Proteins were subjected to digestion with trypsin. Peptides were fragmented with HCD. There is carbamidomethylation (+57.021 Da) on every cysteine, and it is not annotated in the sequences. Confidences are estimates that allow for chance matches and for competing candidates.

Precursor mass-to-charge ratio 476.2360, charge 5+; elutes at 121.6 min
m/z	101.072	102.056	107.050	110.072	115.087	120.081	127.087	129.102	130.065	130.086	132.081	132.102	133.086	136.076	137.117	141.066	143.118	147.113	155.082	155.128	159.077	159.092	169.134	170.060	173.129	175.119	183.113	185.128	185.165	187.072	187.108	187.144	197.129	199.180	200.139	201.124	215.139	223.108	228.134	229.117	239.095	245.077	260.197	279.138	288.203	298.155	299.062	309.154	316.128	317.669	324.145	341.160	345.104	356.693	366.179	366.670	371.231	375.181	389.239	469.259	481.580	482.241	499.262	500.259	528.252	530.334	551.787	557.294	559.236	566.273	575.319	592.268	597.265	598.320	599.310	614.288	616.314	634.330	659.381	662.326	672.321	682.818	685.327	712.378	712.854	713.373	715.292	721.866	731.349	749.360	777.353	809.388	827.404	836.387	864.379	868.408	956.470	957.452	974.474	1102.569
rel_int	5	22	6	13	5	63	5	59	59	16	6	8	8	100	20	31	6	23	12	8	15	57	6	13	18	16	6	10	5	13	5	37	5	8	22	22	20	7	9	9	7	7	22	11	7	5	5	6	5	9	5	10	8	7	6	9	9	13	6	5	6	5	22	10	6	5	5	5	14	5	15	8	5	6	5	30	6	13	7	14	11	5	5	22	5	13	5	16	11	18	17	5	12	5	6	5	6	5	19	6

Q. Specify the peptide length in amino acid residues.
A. Its length is 19 residues.

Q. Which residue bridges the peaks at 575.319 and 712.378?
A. A difference of 137.059 is observed; it matches histidine (H), residue mass 137.059.

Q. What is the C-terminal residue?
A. K, lysine.

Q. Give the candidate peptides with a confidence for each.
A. ADLRDNYSPGWKFN(deam)HWELK
Assignment confidence: 99%

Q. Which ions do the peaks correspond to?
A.
ion	m/z
y1+ +K	147.113
y2+ +L	260.197
y3+ +E	389.239
y4+ +W	575.319
y5+ +H	712.378
y5++	356.693
y6+ +N(deam)	827.404
y7+ +F	974.474
y8+ +K	1102.569
y8++	551.787
y11++ +PGW	721.866
y11+++	481.580
b2+ +AD	187.072
b6+	685.327
y1-H2O+	129.102
y1-NH3+	130.086
y3-H2O+	371.231
y6-H2O+	809.388
y7-H2O+	956.470
y7-NH3+	957.452
y11-H2O++	712.854
a2+	159.077
int(PGW)	341.160
int(PGWK)	469.259
int(LRDN)	499.262
int(HWEL)	566.273
int(PGWKFN(deam))	731.349
immonium E	102.056
immonium H	110.072
immonium F	120.081
immonium Y	136.076
immonium W	159.092

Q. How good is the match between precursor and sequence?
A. The deviation from the calculated m/z of 476.2330 is +6.3 ppm.

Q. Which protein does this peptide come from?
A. Bifunctional glutamate/proline--tRNA ligase (EPRS1, P07814), residues 1343 to 1361.